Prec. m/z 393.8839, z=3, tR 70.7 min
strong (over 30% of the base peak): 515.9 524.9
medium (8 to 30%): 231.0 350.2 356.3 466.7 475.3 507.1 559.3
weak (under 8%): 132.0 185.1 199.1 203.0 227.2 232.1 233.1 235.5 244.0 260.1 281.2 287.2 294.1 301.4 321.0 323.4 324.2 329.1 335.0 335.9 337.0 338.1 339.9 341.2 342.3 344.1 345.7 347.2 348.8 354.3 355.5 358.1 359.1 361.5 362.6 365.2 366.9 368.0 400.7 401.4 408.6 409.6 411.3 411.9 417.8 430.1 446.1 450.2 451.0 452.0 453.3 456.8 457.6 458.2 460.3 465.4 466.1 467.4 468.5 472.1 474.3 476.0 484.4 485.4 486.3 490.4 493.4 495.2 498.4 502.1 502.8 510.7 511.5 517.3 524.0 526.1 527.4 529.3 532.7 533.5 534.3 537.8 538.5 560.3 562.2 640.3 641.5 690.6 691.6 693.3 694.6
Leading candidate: DDQKPIHITL [very high, 99%]
PTMs: none
Elemental formula: C52H86N14O17
Mass error: +0.3 ppm
Explained intensity: 45%
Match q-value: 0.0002
From protein: ATP-binding cassette transporter abc4 (abc4, Q9P7V2)
Protein positions: 1336-1345
Measured neutral mass: 1178.630 Da
Order taken from the database: K4-I8
Interpreted peaks:
524.9 b9++
515.9 b9-H2O++
466.7 y8-NH3++ or y8-H2O++
475.3 y8++
350.2 b9+++ or y9-NH3+++
231.0 b2
233.1 y2
359.1 b3

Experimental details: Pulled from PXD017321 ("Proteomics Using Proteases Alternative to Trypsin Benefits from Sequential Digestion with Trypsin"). organism=Schizosaccharomyces pombe OY26. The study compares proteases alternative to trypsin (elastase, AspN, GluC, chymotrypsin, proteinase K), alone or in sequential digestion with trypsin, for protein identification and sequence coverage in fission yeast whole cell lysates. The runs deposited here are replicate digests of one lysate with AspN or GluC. Conditions of this sample: strain: oy26; material: whole cell lysate; extract: in-gel digest with AspN. The proteins had been digested by Asp-N. The fragmentation method was CID, and the measurements were made on LTQ Orbitrap Elite. The fragment scans are low resolution (about ±0.5 m/z).